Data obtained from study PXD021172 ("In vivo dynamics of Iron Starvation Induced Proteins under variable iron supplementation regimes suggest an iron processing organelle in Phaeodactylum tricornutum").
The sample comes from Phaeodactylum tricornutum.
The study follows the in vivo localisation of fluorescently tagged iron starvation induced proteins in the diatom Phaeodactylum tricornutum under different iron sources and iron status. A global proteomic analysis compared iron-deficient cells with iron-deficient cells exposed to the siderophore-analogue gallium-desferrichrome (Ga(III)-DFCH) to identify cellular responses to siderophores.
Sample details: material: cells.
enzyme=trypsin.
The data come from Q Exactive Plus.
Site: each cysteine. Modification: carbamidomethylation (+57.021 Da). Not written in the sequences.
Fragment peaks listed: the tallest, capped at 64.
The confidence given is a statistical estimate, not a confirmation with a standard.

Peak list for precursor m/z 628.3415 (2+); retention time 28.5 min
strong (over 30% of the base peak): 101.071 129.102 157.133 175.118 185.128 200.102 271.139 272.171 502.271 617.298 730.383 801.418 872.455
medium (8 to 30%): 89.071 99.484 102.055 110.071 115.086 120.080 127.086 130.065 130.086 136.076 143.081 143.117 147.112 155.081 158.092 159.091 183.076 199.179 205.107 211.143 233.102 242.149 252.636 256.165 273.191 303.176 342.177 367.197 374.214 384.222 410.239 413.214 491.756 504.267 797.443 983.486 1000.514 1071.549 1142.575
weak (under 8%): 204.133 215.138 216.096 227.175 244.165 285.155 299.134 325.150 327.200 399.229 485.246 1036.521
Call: IAAQAALDQAGAR (prob. 99%)
Formula: C52H90N18O18; Monoisotopic mass: 1254.6680 Da; Precursor mass error: +0.3 ppm; From protein: NAD(P)(+) transhydrogenase (Si-specific) (PHATRDRAFT_45428, B7FXN2); Protein's organism: Phaeodactylum tricornutum; Stretches of unproven order: I1-A2, G11-A12
Assigned peaks:
175.12: y1
303.18: y3
374.21: y4
502.27: y5
617.30: y6
730.38: y7
801.42: y8
872.46: y9
1000.51: y10
1071.55: y11
185.13: b2
256.17: b3
384.22: b4
158.09: y1-NH3
485.25: y5-NH3
983.49: y10-NH3
491.76: y10-H2O^2
367.20: b4-NH3
157.13: a2
115.09: int. AA-CO
143.08: int. AA
200.10: int. AQ
271.14: int. AAQ
342.18: int. AAQA
101.07: Imm-Q